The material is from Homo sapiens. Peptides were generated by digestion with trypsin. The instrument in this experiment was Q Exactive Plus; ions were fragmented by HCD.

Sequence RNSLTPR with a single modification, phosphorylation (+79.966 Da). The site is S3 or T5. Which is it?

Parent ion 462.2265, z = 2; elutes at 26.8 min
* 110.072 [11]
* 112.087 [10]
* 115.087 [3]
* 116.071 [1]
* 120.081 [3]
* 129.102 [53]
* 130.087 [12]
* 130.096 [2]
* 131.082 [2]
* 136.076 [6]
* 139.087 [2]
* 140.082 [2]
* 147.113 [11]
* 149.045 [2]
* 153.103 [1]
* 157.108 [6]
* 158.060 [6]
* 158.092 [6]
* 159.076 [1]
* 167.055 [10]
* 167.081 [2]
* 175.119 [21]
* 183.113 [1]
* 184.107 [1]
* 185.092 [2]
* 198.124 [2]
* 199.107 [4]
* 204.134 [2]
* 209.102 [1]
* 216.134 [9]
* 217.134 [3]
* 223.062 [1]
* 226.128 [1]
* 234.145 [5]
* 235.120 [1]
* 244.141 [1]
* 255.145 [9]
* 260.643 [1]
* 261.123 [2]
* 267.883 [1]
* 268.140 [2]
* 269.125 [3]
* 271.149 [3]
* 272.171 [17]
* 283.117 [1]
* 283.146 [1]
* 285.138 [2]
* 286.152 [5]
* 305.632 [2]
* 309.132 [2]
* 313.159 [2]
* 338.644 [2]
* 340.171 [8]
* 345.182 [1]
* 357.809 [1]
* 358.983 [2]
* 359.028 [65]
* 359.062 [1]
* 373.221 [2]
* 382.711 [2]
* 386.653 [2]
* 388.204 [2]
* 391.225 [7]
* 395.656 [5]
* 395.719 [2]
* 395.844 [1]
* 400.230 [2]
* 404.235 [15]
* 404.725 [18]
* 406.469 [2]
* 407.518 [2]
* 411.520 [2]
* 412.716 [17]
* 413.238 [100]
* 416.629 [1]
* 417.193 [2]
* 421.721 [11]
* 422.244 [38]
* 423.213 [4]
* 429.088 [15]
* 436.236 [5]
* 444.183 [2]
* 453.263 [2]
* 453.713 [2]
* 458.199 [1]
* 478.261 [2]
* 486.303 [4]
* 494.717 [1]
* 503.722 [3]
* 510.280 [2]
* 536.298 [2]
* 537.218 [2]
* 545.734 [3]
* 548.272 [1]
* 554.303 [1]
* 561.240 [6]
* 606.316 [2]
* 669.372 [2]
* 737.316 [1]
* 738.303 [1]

Supporting ion data: y3 at 373.221 and y4 at 486.303. Fit: S3, not T5. With the modification at S3, the peptide reads RNS(ph)LTPR.

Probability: 0.98
Labelled peaks:
y1 175.119
y2 272.171
y3 373.221
y4 486.303
b2 271.149
y1-H2O 157.108
y1-NH3 158.092
y2-NH3 255.145
y6-H3PO4 669.372
b3-H3PO4 340.171
b5-H3PO4 554.303
parent-H3PO4 2+ 413.238
parent-NH3 2+ 453.713
imm R-NH3 112.087